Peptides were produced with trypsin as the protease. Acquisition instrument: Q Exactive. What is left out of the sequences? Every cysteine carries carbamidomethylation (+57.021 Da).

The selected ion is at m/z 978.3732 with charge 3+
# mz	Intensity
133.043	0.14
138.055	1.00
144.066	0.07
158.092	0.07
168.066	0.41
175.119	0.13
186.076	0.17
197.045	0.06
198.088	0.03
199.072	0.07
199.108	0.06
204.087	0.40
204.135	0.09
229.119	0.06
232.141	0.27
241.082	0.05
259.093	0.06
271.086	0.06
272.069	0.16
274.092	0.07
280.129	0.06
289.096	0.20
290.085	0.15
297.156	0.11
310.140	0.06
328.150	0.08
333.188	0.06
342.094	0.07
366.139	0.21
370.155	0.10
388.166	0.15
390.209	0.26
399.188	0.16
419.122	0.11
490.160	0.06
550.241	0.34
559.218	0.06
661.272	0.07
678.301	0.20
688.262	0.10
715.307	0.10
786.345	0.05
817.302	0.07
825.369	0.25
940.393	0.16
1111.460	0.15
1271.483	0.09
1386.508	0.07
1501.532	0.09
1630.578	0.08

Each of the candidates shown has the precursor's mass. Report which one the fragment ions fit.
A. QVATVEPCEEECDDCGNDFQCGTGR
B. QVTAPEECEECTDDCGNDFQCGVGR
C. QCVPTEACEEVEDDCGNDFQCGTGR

Answer: C, QCVPTEACEEVEDDCGNDFQCGTGR. Count the b and y ions that match: 12 for A, 2 for B and 17 for C.

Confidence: 0.99
Peak identities:
133.043: imm C(cam)
158.092: y1-NH3
175.119: y1
199.108: int PT
229.119: int EV
232.141: y2
241.082: int EE-H2O
259.093: int EE
271.086: b2-H2O
272.069: b2-NH3
289.096: b2
310.140: int PTE-H2O
328.150: int PTE
333.188: y3
370.155: b3-H2O
388.166: b3
390.209: y4
399.188: int PTEA
419.122: int CEE
490.160: int EACE
550.241: y5
559.218: int PTEAC
661.272: y6-NH3
678.301: y6
688.262: int PTEACE
715.307: b6
786.345: b7
825.369: y7
940.393: y8
1111.460: y10
1271.483: y11
1386.508: y12
1501.532: y13
1630.578: y14